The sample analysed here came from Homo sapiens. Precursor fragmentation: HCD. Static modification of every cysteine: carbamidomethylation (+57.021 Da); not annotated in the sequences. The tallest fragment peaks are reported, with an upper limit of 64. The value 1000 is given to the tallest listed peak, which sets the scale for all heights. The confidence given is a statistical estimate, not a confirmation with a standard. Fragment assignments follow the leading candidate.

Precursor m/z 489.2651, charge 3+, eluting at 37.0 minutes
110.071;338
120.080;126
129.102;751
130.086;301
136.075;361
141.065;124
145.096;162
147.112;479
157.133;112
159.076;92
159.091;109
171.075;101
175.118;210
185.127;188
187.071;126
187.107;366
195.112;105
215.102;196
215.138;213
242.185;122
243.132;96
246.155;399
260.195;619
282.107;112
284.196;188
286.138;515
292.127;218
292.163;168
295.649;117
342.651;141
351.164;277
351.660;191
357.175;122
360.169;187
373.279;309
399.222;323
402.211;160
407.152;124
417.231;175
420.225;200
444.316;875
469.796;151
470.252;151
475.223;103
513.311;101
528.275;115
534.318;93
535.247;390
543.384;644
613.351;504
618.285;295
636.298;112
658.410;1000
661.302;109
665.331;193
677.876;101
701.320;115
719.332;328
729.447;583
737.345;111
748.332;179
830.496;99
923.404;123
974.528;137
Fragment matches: 147.112 (y1 +K) | 260.195 (y2 +L) | 373.279 (y3 +L) | 444.316 (y4 +A) | 543.384 (y5 +V) | 658.410 (y6 +D) | 729.447 (y7 +A) | 830.496 (y8 +T) | 292.163 (b2 +KY) | 420.225 (b3 +Q) | 535.247 (b4 +D) | 636.298 (b5 +T) | 737.345 (b6 +T) | 923.404 (b8 +AD) | 129.102 (y1-H2O) | 130.086 (y1-NH3) | 242.185 (y2-H2O) | 402.211 (b3-H2O) | 618.285 (b5-H2O) | 719.332 (b6-H2O) | 360.169 (b6-H2O 2+) | 157.133 (int AL-CO) | 159.076 (int AD-CO) | 185.127 (int AL) | 187.071 (int AD) | 187.107 (int DV-CO) | 215.102 (int DV) | 284.196 (int VAL) | 286.138 (int ADV) | 292.127 (int YQ) | 357.175 (int ADVA) | 399.222 (int DVAL) | 407.152 (int YQD) | 136.075 (imm(Y))
Possible sequences: {"KYQDTTADVALLK": "99%"}
Elemental formula: C65H108N16O22 | Theoretical neutral mass: 1464.7824 Da | Precursor mass error: -6.1 ppm | From protein: Serine protease 48 (PRSS48, Q7RTY5) | Residues: 107-119 | Neutral mass: 1464.773 Da | Order not shown by the fragments: K1-Y2